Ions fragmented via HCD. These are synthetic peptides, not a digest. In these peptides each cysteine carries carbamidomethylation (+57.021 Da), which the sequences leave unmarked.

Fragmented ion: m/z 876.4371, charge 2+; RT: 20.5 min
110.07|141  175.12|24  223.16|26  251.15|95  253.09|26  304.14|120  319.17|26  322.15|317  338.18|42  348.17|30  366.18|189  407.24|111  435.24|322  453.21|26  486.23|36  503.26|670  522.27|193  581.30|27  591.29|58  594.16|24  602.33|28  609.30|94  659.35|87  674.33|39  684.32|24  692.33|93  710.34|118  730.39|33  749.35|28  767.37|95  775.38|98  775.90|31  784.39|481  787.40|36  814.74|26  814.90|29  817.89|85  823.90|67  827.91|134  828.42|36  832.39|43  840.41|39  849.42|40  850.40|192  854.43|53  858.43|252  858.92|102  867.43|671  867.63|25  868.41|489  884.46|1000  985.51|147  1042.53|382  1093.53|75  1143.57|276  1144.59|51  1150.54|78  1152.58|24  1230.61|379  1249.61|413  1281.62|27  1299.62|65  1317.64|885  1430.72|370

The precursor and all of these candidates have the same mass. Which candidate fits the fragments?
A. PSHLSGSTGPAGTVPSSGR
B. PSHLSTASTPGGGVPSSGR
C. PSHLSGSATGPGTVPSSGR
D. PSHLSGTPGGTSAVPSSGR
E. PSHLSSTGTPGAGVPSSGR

Best fit: E

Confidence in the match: secure, 99%
Labelled peaks: 884.46 y_10+, 1317.64 y_15+, 867.43 prec-H2O++, 503.26 y_5+, 868.41 b_9+, 784.39 y_17++, 1249.61 b_14+, 1042.53 y_12+, 1230.61 y_14+, 1430.72 y_16+, 435.24 b_4+, 322.15 b_3+, 1143.57 y_13+, 522.27 b_5+, 850.40 b_9-H2O+, 985.51 y_11+, 110.07 H immonium, 827.91 y_18++, 304.14 b_3-H2O+, 710.34 b_7+, 407.24 a_4+, 775.38 y_17-H2O++, 767.37 b_8+, 251.15 int HL, 609.30 b_6+, 692.33 b_7-H2O+, 659.35 y_7+, 1150.54 b_13+, 1093.53 b_12+, 1299.62 y_15-H2O+, 591.29 b_6-H2O+, 338.18 int SHL, 787.40 y_9+, 486.23 y_5-NH3+, 730.39 y_8+, 749.35 b_8-H2O+, 602.33 y_6+, 581.30 a_6+, 319.17 y_3+, 223.16 int HL-CO, 175.12 y_1+